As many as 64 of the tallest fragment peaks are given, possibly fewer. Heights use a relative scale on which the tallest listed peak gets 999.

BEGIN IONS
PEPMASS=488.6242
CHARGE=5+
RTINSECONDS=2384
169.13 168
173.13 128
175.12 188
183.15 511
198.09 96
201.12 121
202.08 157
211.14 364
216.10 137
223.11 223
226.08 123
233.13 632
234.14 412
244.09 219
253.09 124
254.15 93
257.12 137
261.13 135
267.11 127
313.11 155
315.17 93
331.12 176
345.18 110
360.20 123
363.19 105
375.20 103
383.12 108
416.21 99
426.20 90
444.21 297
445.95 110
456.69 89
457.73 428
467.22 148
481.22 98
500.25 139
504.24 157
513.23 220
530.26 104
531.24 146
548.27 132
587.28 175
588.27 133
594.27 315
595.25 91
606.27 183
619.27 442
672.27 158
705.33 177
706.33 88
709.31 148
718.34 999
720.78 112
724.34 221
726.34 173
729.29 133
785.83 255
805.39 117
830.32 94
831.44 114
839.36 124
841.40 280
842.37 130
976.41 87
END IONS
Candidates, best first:
#1 LSNESQPLLNHDDHDHSHESK (0.99)
Mass error: -0.0 ppm | From protein: Vacuolar zinc transporter ZRC1 (ZRC1, P20107) | Organism: Saccharomyces cerevisiae
Ions assigned: 173.13 -> a2 | 201.12 -> b2 | 234.14 -> y2 | 313.11 -> internal-SNE-H2O | 315.17 -> b3 | 331.12 -> internal-SNE | 345.18 -> y3-H2O | 363.19 -> y3 | 416.21 -> a4 | 426.20 -> b4-H2O | 444.21 -> b4 | 500.25 -> y4 | 513.23 -> b5-H2O | 531.24 -> b5 | 587.28 -> y5 | 594.27 -> y15(3+) | 672.27 -> y11(2+) | 706.33 -> y6-H2O | 720.78 -> y12-NH3(2+) | 724.34 -> y6 | 729.29 -> y12(2+) | 785.83 -> y13(2+) | 839.36 -> y7 | 842.37 -> y14(2+) | 976.41 -> y8

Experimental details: Sample organism: Saccharomyces cerevisiae. Recorded for this sample: material: whole cell lysate, affinity pulldown eluate; medium: YPD; time: mid-exponential phase. The sample was digested using trypsin. Which instrument? Q Exactive.